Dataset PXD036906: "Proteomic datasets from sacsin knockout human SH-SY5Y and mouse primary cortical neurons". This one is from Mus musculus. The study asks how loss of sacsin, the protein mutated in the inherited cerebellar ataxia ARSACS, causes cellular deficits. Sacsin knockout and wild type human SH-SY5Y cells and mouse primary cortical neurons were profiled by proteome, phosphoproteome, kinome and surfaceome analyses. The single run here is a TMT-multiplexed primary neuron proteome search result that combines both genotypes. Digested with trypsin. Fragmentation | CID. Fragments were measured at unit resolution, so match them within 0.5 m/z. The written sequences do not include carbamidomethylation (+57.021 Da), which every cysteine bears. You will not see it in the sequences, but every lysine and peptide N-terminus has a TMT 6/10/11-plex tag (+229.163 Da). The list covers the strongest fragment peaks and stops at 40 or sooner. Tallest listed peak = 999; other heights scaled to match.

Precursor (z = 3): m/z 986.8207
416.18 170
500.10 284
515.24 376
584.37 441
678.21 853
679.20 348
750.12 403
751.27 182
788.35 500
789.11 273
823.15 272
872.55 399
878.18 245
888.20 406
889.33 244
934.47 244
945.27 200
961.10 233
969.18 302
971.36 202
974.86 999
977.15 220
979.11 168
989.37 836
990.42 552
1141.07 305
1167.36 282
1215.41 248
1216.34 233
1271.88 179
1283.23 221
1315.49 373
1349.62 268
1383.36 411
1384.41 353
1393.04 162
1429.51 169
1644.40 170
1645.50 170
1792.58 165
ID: WVYPLTPEVNFTDSTTQSYTHSR (firm)
Modifications: only the fixed ones | Theoretical neutral mass: 2957.4398 Da | Error: +0.1 ppm | Species: Mus musculus
Labelled peaks: 500.10 = y4, 750.12 = y6, 878.18 = y7, 979.11 = y8, 1167.36 = y10, 584.37 = y10++, 1383.36 = y12, 1644.40 = y14, 823.15 = y14++, 872.55 = y15++, 1141.07 = y20++, 1271.88 = y22++, 416.18 = b1, 515.24 = b2, 678.21 = b3, 888.20 = b5, 989.37 = b6, 1215.41 = b8, 788.35 = b11++, 1349.62 = b21++, 1393.04 = b22++, 971.36 = b6-H2O, 679.20 = b3 M+1, 751.27 = y6 M+1, 889.33 = b5 M+1, 1216.34 = b8 M+1, 1384.41 = y12 M+1, 1645.50 = y14 M+1